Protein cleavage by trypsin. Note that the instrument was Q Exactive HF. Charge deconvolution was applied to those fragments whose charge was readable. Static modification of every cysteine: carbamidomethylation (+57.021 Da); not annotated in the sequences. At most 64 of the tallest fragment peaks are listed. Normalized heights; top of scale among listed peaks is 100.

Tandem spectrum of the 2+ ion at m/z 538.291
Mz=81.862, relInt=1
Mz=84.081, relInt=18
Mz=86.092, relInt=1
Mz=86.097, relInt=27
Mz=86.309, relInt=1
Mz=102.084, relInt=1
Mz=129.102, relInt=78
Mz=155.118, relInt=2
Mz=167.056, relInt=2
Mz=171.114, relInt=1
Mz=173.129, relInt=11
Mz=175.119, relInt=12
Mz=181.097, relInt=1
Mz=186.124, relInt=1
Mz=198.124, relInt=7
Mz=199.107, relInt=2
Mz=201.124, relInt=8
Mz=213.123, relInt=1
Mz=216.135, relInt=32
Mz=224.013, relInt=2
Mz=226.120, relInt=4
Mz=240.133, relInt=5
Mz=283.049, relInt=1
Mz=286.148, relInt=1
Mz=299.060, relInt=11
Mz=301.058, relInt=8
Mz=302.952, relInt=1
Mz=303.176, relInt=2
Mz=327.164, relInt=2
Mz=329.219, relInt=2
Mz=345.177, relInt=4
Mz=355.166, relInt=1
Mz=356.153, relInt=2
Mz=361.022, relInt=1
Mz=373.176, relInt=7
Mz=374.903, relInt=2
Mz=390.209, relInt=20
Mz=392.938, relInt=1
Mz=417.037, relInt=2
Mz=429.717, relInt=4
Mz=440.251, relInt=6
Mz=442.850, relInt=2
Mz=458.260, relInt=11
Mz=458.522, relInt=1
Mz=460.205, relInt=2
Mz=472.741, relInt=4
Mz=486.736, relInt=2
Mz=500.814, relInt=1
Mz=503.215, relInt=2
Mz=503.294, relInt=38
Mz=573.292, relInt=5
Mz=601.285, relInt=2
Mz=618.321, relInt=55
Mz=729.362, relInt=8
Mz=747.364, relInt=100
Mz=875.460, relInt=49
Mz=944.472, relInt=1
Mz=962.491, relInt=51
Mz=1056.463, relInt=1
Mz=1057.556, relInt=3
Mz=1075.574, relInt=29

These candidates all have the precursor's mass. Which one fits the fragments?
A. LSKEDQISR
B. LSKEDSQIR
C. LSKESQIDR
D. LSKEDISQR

Option D. Number of matched b and y ions: 10 for A, 10 for B, 8 for C and 12 for D.

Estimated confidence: firm, 99%
Fragment ions: imm K-NH3 = 84.081 | imm L/I = 86.097 | a2 = 173.129 | y1 = 175.119 | int. SK-H2O = 198.124 | b2 = 201.124 | int. SK = 216.135 | y2-NH3 = 286.148 | y2 = 303.176 | int. SKE-H2O = 327.164 | b3 = 329.219 | int. SKE = 345.177 | y3 = 390.209 | y7-NH3²⁺ = 429.717 | b4-H2O = 440.251 | b4 = 458.260 | int. SKED = 460.205 | y8-H2O²⁺ = 472.741 | y4 = 503.294 | b5 = 573.292 | y5 = 618.321 | y6 = 747.364 | y7 = 875.460 | y8-H2O = 944.472 | y8 = 962.491 | precursor = 1075.574